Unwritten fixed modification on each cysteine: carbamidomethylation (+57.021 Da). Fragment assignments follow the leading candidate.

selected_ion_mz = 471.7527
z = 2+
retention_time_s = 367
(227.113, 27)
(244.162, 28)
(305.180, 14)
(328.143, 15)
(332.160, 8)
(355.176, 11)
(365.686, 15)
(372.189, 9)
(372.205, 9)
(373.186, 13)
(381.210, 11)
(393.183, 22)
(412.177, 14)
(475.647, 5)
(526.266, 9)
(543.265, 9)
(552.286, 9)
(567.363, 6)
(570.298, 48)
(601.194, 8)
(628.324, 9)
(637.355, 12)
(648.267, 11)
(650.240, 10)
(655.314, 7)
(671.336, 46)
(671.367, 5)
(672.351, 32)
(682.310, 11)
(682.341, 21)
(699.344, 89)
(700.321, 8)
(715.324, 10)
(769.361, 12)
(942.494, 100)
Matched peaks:
244.16	y2 +PK
372.21	b3 +SRQ
570.30	b5 +PT
699.34	b6 +E
682.34	y6-NH3
227.11	b2-NH3
355.18	b3-NH3
552.29	b5-H2O
682.31	b6-NH3
Ranking:
#1 SRQPTEPK - 85%
#2 something unlisted - 15%
PTMs: none; Chemical formula: C39H67N13O14; Calculated monoisotopic mass: 941.4930 Da; Share of listed intensity explained: 38%; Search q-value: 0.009; Protein match: LacI-family transcriptional regulator SucR (CCNA_01195, A0A0H3C7J3); Protein positions: 2-9; Protein's organism: Caulobacter vibrioides; Residues the ladder does not order: S1-Q3, P4-T5, P7-K8

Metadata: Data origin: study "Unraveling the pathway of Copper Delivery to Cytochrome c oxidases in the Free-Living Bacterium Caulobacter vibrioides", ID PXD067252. Taxon: Caulobacter vibrioides NA1000. Experimental condition: strain: NA1000; material: whole cells. Peptides were produced with trypsin as the protease. For these measurements the instrument was timsTOF Pro.